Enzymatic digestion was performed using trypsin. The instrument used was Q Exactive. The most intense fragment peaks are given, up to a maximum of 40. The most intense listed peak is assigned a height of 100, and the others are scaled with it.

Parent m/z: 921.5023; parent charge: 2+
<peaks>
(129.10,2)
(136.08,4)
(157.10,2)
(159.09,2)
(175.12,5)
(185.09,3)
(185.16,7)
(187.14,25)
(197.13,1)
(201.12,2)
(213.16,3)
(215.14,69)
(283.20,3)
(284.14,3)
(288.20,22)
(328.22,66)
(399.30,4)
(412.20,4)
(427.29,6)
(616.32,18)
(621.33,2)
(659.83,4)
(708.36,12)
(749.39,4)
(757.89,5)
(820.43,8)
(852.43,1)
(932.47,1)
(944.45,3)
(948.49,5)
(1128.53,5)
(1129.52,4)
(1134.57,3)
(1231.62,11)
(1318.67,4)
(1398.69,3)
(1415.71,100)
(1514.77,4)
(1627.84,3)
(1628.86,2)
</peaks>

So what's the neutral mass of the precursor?
1840.990 Da = 2 × (m/z − 1.00728).

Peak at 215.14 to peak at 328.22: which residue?
The gap is 113.08, which matches leucine or isoleucine (L/I), residue mass 113.08.

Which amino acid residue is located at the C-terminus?
Arginine, symbol R.

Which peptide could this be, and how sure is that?
#1 TILVPSPWQAQFADLR, 0.99

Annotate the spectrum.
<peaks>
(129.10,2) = n/a
(136.08,4) = n/a
(157.10,2) = internal PS-CO
(159.09,2) = Imm-W
(175.12,5) = y1
(185.09,3) = internal PS
(185.16,7) = internal LV-CO
(187.14,25) = a2
(197.13,1) = b2-H2O
(201.12,2) = n/a
(213.16,3) = internal LV
(215.14,69) = b2
(283.20,3) = n/a
(284.14,3) = internal PW
(288.20,22) = y2
(328.22,66) = b3
(399.30,4) = a4
(412.20,4) = internal PWQ
(427.29,6) = b4
(616.32,18) = y10²⁺
(621.33,2) = y5
(659.83,4) = y11²⁺
(708.36,12) = y12²⁺
(749.39,4) = y6
(757.89,5) = y13²⁺
(820.43,8) = y7
(852.43,1) = n/a
(932.47,1) = n/a
(944.45,3) = n/a
(948.49,5) = y8
(1128.53,5) = n/a
(1129.52,4) = n/a
(1134.57,3) = y9
(1231.62,11) = y10
(1318.67,4) = y11
(1398.69,3) = y12-NH3
(1415.71,100) = y12
(1514.77,4) = y13
(1627.84,3) = y14
(1628.86,2) = n/a
</peaks>

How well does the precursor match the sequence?
That is an error of +3.5 ppm, since the calculated m/z is 921.4991.

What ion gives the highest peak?
What appears at m/z 1415.71 is y12, namely the last 12 residues (PSPWQAQFADLR), charge 1+.

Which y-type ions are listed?
y1, y2, y5, y6, y7, y8, y9, y10, y11, y12, y13 and y14.